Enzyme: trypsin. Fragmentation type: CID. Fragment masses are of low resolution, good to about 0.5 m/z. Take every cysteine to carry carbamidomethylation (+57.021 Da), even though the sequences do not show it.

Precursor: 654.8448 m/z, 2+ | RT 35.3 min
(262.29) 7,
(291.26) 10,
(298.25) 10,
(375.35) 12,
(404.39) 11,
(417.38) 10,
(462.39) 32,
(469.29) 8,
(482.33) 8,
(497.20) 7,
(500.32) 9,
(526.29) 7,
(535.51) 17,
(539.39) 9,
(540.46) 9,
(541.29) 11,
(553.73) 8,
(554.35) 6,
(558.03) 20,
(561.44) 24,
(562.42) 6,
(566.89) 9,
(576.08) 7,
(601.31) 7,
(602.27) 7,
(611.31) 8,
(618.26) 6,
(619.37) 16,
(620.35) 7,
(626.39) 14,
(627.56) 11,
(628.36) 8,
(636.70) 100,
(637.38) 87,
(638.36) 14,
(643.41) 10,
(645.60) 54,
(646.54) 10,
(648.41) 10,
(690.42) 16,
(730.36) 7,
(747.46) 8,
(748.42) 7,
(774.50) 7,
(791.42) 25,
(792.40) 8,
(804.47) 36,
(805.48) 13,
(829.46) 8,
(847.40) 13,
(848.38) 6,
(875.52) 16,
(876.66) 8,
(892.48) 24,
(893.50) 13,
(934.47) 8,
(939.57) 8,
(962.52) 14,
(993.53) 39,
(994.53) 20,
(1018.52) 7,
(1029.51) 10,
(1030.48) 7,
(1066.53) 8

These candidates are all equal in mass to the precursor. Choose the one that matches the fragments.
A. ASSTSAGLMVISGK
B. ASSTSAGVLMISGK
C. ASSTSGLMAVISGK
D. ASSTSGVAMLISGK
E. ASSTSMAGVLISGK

Option B. Matching the b and y ions to the spectrum gives 10 for A, 13 for B, 7 for C, 9 for D and 9 for E.

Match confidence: 99%
Fragment assignments: 291.26 [y(3)] | 404.39 [y(4)] | 619.37 [y(13)²⁺] | 643.41 [b(8)-H2O] | 645.60 [parent-H2O²⁺] | 648.41 [y(6)] | 730.36 [y(7)-NH3] | 747.46 [y(7)] | 774.50 [b(9)] | 804.47 [y(8)] | 805.48 [y(8) 13C] | 875.52 [y(9)] | 876.66 [y(9) 13C] | 962.52 [y(10)] | 1018.52 [b(11)]